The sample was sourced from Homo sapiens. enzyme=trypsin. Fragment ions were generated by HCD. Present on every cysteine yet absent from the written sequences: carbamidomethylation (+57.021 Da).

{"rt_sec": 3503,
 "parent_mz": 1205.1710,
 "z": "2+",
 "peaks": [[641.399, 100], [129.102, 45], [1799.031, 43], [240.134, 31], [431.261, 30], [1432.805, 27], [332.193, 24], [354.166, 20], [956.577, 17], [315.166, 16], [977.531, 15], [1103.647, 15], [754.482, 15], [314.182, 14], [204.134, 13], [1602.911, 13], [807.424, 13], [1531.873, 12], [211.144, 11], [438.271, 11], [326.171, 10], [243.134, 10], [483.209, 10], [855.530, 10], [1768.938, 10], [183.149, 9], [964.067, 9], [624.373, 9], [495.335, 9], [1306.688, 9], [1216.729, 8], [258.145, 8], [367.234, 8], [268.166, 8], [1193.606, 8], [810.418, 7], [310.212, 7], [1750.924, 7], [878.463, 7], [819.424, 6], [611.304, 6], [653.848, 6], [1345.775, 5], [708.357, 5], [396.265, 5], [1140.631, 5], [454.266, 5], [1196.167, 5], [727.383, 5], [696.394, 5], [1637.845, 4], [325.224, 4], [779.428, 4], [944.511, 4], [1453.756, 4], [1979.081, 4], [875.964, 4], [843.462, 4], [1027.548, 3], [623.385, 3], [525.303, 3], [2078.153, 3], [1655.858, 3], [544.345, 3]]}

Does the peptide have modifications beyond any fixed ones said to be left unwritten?
Yes, it has cyclisation to pyroglutamate on the N-terminus.

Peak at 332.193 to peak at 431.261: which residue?
The spacing comes out at 99.068. That corresponds to valine (V), residue mass 99.068.

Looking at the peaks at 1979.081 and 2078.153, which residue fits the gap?
Observed 99.072, residue mass 99.068, matched to valine (V).

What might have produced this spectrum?
(pyro)-QEIEKPVAVSELFTTLPIVQGK
How sure: near certain, 99%
Close rivals: none in contention

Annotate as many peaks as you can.
129.102 = y1-H2O, 183.149 = int LP-CO, 204.134 = y2, 211.144 = int LP, 240.134 = int EK-H2O, 243.134 = int EI, 258.145 = int EK, 268.166 = int PVA, 310.212 = int PIV, 314.182 = y3-H2O, 315.166 = y3-NH3, 325.224 = int KPV, 326.171 = a3, 332.193 = y3, 354.166 = b3, 367.234 = int PVAV, 431.261 = y4, 438.271 = int PIVQ, 454.266 = int EKPV, 483.209 = b4, 544.345 = y5, 611.304 = b5, 624.373 = y6-NH3, 641.399 = y6, 653.848 = b12++, 708.357 = b6, 727.383 = b13++, 754.482 = y7, 779.428 = a7, 807.424 = b7, 819.424 = b15-H2O++, 855.530 = y8, 875.964 = b16-H2O++, 878.463 = b8, 956.577 = y9, 964.067 = y18++, 977.531 = b9, 1103.647 = y10, 1193.606 = b11, 1196.167 = parent-H2O++, 1216.729 = y11, 1306.688 = b12, 1345.775 = y12, 1432.805 = y13, 1453.756 = b13, 1531.873 = y14, 1602.911 = y15, 1637.845 = b15-H2O, 1655.858 = b15, 1750.924 = b16-H2O, 1768.938 = b16, 1799.031 = y17, 1979.081 = b18, 2078.153 = b19

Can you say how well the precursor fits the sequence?
Computed m/z 1205.1674, giving +3.0 ppm error.

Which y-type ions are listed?
y2, y3, y4, y5, y6, y7, y8, y9, y10, y11, y12, y13, y14, y15, y17 and y18.